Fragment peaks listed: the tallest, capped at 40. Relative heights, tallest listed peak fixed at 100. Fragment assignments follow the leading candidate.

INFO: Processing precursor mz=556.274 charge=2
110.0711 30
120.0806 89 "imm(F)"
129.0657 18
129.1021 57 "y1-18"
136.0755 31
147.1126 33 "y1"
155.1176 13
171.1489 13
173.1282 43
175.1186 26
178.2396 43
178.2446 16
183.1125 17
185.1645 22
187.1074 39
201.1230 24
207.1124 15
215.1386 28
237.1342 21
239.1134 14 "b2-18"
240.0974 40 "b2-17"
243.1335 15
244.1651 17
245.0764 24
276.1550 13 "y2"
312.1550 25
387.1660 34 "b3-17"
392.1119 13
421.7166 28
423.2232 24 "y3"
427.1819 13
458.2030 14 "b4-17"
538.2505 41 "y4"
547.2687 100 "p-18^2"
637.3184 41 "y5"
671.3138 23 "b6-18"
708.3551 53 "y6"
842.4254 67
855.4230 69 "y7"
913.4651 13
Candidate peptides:
* QQFAVDFEK: 0.99
Mods: none; Elemental formula: C51H74N12O16; Calculated mass: 1110.5346 Da; Intensity explained: 51%

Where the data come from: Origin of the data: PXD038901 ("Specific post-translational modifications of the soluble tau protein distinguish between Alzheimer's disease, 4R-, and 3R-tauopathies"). Material from Homo sapiens was analysed. Experimental condition: material: post mortem brain cortex. The protein sample was treated with trypsin for digestion. Tandem mass spectra were obtained on Orbitrap Fusion Lumos by means of HCD fragmentation.